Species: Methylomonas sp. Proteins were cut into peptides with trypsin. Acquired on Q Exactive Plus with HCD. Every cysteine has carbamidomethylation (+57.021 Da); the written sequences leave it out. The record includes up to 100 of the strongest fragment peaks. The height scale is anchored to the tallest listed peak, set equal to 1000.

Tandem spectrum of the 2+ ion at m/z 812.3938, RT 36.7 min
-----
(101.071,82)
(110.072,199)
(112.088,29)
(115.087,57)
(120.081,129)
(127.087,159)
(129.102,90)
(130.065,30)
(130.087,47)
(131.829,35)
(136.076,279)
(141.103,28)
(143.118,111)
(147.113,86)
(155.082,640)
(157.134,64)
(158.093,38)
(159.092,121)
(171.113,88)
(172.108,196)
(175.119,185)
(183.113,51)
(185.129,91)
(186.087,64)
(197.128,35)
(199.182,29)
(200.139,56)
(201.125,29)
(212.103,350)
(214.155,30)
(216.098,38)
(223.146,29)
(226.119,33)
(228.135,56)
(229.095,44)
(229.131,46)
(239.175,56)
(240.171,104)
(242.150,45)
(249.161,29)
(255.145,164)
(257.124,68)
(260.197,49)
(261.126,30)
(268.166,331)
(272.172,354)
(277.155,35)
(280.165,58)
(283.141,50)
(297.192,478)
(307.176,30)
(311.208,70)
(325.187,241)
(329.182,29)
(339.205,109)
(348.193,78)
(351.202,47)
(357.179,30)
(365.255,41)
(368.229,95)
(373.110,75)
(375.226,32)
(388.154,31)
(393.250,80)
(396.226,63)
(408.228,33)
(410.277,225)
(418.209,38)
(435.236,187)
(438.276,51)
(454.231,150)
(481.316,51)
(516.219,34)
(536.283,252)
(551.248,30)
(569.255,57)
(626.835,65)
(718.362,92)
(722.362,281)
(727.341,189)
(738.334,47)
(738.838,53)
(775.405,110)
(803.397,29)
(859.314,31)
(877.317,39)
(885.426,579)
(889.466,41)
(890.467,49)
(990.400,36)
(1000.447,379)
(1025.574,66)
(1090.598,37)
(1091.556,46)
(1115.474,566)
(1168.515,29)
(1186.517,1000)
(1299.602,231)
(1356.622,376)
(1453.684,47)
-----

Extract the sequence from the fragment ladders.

The precursor at m/z 812.3938, charge 2+, has a neutral mass of 1622.773 Da.

The y series is read from the C-terminus and starts from water plus a proton (19.018):
y1 175.119: +156.101 = R
y2 272.172: +97.053 = P
y3 435.236: +163.064 = Y
y4 536.283: +101.047 = T
y5 722.362: +186.079 = W
y6 885.426: +163.064 = Y
y7 1000.447: +115.021 = D
y8 1115.474: +115.027 = D
y9 1186.517: +71.043 = A
y10 1299.602: +113.085 = L/I
y11 1356.622: +57.020 = G
y12 1453.684: +97.062 = P
Remainder from the last y ion to MH+: 170.10 = a mass that would fit A + V, or G + L/I

b ladder, starting at 1.007 for a proton, read from the N-terminus:
b2 171.113: +170.106 = a mass that would fit A + V, or G + L/I
b3 268.166: +97.053 = P
b4 325.187: +57.021 = G
b5 438.276: +113.089 = L/I

So far the sequence reads <170.106>PGLADDYWTYPR, with masses in place of the unread parts. Each L may be isoleucine.

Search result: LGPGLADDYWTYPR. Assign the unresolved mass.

170.106 = LG (calculated 170.106)
Calculated mass 1622.773 Da; observed 1622.773 Da.

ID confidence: 99%
Identified fragments:
175.119,y1 +R
272.172,y2 +P
435.236,y3 +Y
536.283,y4 +T
722.362,y5 +W
885.426,y6 +Y
1000.447,y7 +D
1115.474,y8 +D
1186.517,y9 +A
1299.602,y10 +L
1356.622,y11 +G
1453.684,y12 +P
727.341,y12^2
171.113,b2 +LG
268.166,b3 +P
325.187,b4 +G
438.276,b5 +L
158.093,y1-NH3
255.145,y2-NH3
418.209,y3-NH3
1168.515,y9-H2O
307.176,b4-H2O
143.118,a2
240.171,a3
297.192,a4
410.277,a5
127.087,GP-CO internal
155.082,GP internal
157.134,LA-CO internal
185.129,LA internal
212.103,GPG internal
242.150,GLA internal
261.126,YP internal
339.205,PGLA internal
357.179,GLAD internal
454.231,PGLAD internal
569.255,PGLADD internal
112.088,Imm-R-NH3
136.076,Imm-Y
159.092,Imm-W